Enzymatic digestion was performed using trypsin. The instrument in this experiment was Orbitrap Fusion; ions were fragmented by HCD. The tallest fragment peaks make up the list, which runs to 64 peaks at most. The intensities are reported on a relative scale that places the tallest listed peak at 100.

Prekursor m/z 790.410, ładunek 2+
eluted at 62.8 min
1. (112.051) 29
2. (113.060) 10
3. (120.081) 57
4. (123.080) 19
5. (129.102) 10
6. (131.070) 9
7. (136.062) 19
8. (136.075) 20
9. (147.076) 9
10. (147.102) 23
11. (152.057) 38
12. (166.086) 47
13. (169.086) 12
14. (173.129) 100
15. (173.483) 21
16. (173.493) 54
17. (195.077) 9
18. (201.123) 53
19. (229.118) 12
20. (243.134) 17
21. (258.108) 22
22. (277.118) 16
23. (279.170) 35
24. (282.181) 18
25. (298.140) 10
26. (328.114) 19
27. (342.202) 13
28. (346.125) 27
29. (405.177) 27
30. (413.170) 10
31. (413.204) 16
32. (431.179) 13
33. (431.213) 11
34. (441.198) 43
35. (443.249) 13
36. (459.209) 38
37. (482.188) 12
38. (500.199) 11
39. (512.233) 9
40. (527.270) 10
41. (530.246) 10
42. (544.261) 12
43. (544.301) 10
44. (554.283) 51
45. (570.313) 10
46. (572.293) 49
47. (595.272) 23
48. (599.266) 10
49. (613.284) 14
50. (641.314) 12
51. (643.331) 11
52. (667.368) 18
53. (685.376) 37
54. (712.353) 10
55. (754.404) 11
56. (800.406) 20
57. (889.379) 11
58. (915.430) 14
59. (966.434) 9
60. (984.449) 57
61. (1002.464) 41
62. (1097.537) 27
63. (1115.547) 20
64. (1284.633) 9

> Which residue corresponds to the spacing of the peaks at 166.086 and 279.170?
Observed 113.084, residue mass 113.084, matched to leucine or isoleucine (L/I).

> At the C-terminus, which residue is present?
The residue is phenylalanine (F).

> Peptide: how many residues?
Residue count: 14.

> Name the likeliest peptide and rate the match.
  ETDLLLDDSLVSIF | 99%

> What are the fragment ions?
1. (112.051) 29 ?
2. (113.060) 10 ?
3. (120.081) 57 imm(F)
4. (123.080) 19 ?
5. (129.102) 10 ?
6. (131.070) 9 ?
7. (136.062) 19 ?
8. (136.075) 20 ?
9. (147.076) 9 ?
10. (147.102) 23 ?
11. (152.057) 38 ?
12. (166.086) 47 y1
13. (169.086) 12 ?
14. (173.129) 100 int SL-28
15. (173.483) 21 ?
16. (173.493) 54 ?
17. (195.077) 9 ?
18. (201.123) 53 int SL
19. (229.118) 12 int DL
20. (243.134) 17 ?
21. (258.108) 22 ?
22. (277.118) 16 ?
23. (279.170) 35 y2
24. (282.181) 18 ?
25. (298.140) 10 ?
26. (328.114) 19 b3-18
27. (342.202) 13 int DLL
28. (346.125) 27 b3
29. (405.177) 27 ?
30. (413.170) 10 ?
31. (413.204) 16 ?
32. (431.179) 13 int LDDS
33. (431.213) 11 a4
34. (441.198) 43 b4-18
35. (443.249) 13 int TDLL
36. (459.209) 38 b4
37. (482.188) 12 ?
38. (500.199) 11 ?
39. (512.233) 9 ?
40. (527.270) 10 ?
41. (530.246) 10 ?
42. (544.261) 12 ?
43. (544.301) 10 a5
44. (554.283) 51 b5-18
45. (570.313) 10 ?
46. (572.293) 49 b5
47. (595.272) 23 ?
48. (599.266) 10 ?
49. (613.284) 14 ?
50. (641.314) 12 ?
51. (643.331) 11 ?
52. (667.368) 18 b6-18
53. (685.376) 37 b6
54. (712.353) 10 ?
55. (754.404) 11 ?
56. (800.406) 20 b7
57. (889.379) 11 ?
58. (915.430) 14 b8
59. (966.434) 9 ?
60. (984.449) 57 b9-18
61. (1002.464) 41 b9
62. (1097.537) 27 b10-18
63. (1115.547) 20 b10
64. (1284.633) 9 ?